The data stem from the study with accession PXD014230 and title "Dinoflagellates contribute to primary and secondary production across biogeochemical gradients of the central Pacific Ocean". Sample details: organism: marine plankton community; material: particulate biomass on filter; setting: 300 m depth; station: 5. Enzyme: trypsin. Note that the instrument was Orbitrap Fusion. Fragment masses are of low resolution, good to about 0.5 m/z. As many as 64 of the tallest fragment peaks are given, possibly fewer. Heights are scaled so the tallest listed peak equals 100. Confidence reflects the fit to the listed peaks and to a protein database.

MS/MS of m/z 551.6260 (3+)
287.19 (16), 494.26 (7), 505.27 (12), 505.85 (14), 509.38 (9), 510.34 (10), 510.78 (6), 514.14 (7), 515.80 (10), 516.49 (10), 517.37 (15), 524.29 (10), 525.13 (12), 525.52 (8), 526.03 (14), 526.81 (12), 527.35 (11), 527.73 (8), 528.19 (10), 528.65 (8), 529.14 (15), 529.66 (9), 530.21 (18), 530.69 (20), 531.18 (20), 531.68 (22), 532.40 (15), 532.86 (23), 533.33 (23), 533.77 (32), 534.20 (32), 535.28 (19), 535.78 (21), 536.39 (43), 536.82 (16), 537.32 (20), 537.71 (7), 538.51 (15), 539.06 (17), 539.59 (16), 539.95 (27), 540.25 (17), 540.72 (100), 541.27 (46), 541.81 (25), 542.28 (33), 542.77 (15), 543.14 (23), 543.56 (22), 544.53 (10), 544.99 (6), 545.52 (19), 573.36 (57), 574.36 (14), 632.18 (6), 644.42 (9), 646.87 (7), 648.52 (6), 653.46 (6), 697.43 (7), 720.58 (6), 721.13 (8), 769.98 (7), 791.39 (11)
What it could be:
#1 LHFFM(+15.99)IGFAPLTSR | tentative
Neutral mass: 1651.856 Da
Marked peaks:
505.27: b8++
514.14: y13+++
540.72: b9++
573.36: y5+
574.36: y5+ iso1
644.42: y6+
791.39: y7+